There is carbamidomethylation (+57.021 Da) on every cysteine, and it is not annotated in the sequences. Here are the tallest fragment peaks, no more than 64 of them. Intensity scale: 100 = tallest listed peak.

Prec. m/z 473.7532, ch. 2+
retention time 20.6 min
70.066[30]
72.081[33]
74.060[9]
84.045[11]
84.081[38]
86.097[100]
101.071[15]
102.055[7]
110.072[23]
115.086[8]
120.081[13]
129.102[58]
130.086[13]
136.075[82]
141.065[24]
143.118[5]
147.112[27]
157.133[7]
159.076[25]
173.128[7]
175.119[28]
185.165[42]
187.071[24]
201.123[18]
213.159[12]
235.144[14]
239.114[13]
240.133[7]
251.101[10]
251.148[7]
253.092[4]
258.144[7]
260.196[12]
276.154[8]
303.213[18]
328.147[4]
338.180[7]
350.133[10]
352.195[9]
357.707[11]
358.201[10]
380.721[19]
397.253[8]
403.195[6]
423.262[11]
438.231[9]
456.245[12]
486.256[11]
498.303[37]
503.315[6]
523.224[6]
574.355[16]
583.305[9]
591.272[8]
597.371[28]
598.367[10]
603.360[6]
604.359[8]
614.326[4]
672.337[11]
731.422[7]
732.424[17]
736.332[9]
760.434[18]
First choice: ADYVTHIK
P(correct): 99%
Molecular formula: C43H67N11O13; Monoisotopic mass: 945.4920 Da; Explained intensity: 58%; Bond coverage: 7 of 7; Precursor neutral mass: 945.492 Da; Stretches of unproven order: none
Matched peaks:
147.11 → y1
260.20 → y2
397.25 → y3
498.30 → y4
597.37 → y5
760.43 → y6
380.72 → y6++
438.23 → y7++
187.07 → b2
350.13 → b3
129.10 → y1-H2O
130.09 → y1-NH3
159.08 → a2
173.13 → VT-CO internal
201.12 → VT internal
239.11 → TH internal
251.15 → HI internal
338.18 → VTH internal
352.20 → THI internal
72.08 → imm(V)
74.06 → imm(T)
84.08 → imm(K-NH3)
86.10 → imm(L/I)
110.07 → imm(H)
136.08 → imm(Y)

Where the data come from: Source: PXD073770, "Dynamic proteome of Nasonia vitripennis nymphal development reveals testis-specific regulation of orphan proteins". Sample organism: Nasonia vitripennis. Protease for the digest: trypsin. Instrument used: Q Exactive HF.